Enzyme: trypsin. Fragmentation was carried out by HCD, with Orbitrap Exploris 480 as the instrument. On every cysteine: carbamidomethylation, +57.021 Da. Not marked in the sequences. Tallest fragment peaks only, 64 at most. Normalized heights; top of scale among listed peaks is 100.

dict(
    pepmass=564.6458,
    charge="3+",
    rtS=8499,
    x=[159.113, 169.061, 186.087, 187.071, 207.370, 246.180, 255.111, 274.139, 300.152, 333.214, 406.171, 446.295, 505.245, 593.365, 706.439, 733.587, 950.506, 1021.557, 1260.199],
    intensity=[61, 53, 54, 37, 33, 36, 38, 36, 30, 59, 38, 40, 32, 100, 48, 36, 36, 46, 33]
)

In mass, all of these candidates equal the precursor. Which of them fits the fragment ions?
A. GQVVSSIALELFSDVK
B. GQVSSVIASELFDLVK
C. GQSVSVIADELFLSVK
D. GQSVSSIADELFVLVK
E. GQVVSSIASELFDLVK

Answer: C

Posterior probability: 99%
Peaks accounted for: 593.37: y_5, 333.21: y_3, 186.09: b_2, 169.06: b_2-NH3, 706.44: y_6, 1021.56: y_9, 446.30: y_4, 255.11: b_3-H2O, 187.07: AD internal, 274.14: SVS internal, 950.51: y_8, 246.18: y_2